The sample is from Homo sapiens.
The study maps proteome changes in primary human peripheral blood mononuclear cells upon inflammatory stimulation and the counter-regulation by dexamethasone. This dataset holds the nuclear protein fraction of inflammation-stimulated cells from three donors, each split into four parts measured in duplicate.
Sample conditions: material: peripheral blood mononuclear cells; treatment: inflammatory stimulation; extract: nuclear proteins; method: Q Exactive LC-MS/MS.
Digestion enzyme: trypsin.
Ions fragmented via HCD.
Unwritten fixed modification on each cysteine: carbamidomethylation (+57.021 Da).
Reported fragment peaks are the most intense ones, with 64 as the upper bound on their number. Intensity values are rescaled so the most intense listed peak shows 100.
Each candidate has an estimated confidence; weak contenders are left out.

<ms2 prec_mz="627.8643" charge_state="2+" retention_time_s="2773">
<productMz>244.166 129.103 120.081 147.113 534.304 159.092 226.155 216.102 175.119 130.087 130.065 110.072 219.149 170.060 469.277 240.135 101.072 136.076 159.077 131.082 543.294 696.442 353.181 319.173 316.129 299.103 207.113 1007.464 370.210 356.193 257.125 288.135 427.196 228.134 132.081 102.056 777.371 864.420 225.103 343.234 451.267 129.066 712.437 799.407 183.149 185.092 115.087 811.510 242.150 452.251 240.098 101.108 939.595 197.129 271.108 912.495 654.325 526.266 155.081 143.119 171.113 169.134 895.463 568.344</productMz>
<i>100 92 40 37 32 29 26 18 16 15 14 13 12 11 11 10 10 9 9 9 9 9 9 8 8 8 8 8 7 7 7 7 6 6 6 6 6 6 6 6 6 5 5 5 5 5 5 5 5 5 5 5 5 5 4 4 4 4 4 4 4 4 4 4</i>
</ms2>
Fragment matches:
147.113,y_1 +K
244.166,y_2 +P
343.234,y_3 +V
712.437,y_6 +QQL
811.510,y_7 +V
939.595,y_8 +K
316.129,b_2 +WE
543.294,b_4 +KV
799.407,b_6 +QQ
912.495,b_7 +L
129.103,y_1-H2O
130.087,y_1-NH3
226.155,y_2-H2O
427.196,b_3-NH3
526.266,b_4-NH3
654.325,b_5-NH3
895.463,b_7-NH3
288.135,a_2
356.193,internal VQQ
370.210,internal QQL
469.277,internal VQQL
101.072,imm Q
101.108,imm K
102.056,imm E
159.092,imm W
Likeliest peptide: WEKVQQLVPK - 99%
Chemical formula: C59H95N15O15
Error: +0.7 ppm
Backbone bonds with an ion: 7 of 9
Source protein: Alpha-actinin-4 (ACTN4, O43707)
Species: Homo sapiens
Measured neutral mass: 1253.714 Da